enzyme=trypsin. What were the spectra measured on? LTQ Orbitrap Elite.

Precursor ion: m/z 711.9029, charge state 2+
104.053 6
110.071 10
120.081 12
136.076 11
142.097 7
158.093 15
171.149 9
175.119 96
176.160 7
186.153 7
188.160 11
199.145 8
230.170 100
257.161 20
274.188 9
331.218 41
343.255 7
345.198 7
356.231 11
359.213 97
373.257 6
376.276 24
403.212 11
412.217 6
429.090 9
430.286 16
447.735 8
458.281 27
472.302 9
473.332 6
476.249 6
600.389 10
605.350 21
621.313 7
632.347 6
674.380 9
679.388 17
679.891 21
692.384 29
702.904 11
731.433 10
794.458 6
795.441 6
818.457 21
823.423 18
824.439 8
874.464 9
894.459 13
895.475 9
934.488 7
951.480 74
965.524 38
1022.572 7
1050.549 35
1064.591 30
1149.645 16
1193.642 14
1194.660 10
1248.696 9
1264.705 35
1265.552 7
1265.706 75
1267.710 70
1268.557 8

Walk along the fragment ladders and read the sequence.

Precursor m/z 711.9029 at 2+ works out to 1421.791 Da neutral mass.

y ladder, starting at 19.018 for water plus a proton, read from the C-terminus:
y1 175.119: +156.101 = R
y2 274.188: +99.069 = V
y3 373.257: +99.069 = V
y ion 600.389: +227.132 = possibly A + R, or L/I + N, or Q + V
y ion 818.457: +218.068 = possibly A + M(+15.99), or M + S
y ion 965.524: +147.067 = F
y ion 1064.591: +99.067 = V
From the last y ion up to MH+: 358.21 = E with the terminal +229.16

Reading the b ions from the N-terminus, with a proton (1.007) as the start:
b1 359.213: +358.206 = E with the terminal +229.16
b2 458.281: +99.068 = V
b3 605.350: +147.069 = F
b4 692.384: +87.034 = S
b5 823.423: +131.039 = M
b6 894.459: +71.036 = A
b7 951.480: +57.021 = G
b8 1050.549: +99.069 = V
b10 1248.696: +198.147 = tentatively V + V
Gap from the last b ion to MH+ - H2O: 156.09 = R

Peptide matched to the spectrum: [TMT6plex]-EVFSMAGVVVR, computed mass 1421.790 Da.

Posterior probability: 0.99
Explained peaks: 230.170 [intact tag] | 359.213 [b1] | 175.119 [y1] | 951.480 [b7] | 331.218 [a1] | 965.524 [y9] | 1050.549 [b8] | 1064.591 [y10] | 692.384 [b4] | 458.281 [b2] | 818.457 [y8] | 605.350 [b3] | 257.161 [y2-NH3] | 823.423 [b5] | 430.286 [a2] | 158.093 [y1-NH3] | 894.459 [b6] | 120.081 [immonium F] | 702.904 [parent-H2O^2] | 356.231 [y3-NH3] | 600.389 [y6] | 171.149 [internal VV-CO] | 274.188 [y2] | 1248.696 [b10] | 199.145 [internal VV] | 104.053 [immonium M] | 373.257 [y3]